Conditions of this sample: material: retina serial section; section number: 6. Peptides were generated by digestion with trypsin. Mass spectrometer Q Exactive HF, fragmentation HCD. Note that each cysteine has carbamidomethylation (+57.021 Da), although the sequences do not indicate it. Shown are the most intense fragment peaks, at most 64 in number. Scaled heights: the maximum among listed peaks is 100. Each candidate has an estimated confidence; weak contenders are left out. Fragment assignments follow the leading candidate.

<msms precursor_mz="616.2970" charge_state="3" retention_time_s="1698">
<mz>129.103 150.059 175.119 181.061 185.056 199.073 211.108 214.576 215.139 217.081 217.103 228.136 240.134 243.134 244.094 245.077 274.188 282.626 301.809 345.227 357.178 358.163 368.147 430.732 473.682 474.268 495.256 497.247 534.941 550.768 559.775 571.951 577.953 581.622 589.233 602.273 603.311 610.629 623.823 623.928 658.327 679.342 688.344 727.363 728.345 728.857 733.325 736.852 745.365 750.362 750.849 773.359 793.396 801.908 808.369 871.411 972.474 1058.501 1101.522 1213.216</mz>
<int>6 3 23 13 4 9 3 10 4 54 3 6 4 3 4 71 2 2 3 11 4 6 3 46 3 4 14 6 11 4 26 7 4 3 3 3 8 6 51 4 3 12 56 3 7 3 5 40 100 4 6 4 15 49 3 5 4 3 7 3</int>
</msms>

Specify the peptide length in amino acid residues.
15 residues long.

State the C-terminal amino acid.
R (arginine).

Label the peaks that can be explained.
y1 at 175.119; int EL-CO at 215.139; a2 at 217.081; int LN at 228.136; int EL at 243.134; int NE at 244.094; b2 at 245.077; y2 at 274.188; y3 at 345.227; int ELN at 357.178; b3 at 358.163; y7++ at 430.732; y4 at 474.268; y8++ at 495.256; y12+++ at 497.247; y13+++ at 534.941; y9-H2O++ at 550.768; y9++ at 559.775; y14+++ at 577.953; y5 at 603.311; prec-NH3+++ at 610.629; y10++ at 623.823; y11-H2O++ at 679.342; y11++ at 688.344; y12-NH3++ at 736.852; y12++ at 745.365; y13-NH3++ at 793.396; y13++ at 801.908; y8-NH3 at 972.474; y9-NH3 at 1101.522

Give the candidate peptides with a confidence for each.
DELNEKEETREEAVR
Conf.: 0.99